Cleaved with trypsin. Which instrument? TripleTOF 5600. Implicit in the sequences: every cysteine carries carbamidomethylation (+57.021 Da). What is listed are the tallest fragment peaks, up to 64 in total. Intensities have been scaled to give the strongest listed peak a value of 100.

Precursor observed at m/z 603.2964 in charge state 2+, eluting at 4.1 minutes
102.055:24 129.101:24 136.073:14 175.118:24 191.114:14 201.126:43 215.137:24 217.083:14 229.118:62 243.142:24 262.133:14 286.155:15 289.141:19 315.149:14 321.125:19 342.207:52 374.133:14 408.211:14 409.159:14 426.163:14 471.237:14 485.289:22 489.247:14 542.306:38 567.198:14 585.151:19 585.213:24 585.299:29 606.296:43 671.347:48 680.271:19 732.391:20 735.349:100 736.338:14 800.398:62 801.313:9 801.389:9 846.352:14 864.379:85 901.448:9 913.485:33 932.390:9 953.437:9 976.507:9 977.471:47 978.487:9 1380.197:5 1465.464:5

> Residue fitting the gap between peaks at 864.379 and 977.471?
The interval measures 113.092 and matches leucine or isoleucine (L/I), residue mass 113.084.

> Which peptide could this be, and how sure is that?
DLLEEGQM(ox)VR
How sure: 0.99
Other contenders: none found

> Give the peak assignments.
735.349 (y6), 864.379 (y7), 229.118 (b2), 342.207 (b3), 671.347 (y6-CH4SO), 977.471 (y8), 201.126 (a2), 606.296 (y5), 102.055 (imm(E)), 175.118 (y1), 471.237 (b4), 489.247 (y8²⁺), 932.390 (b8)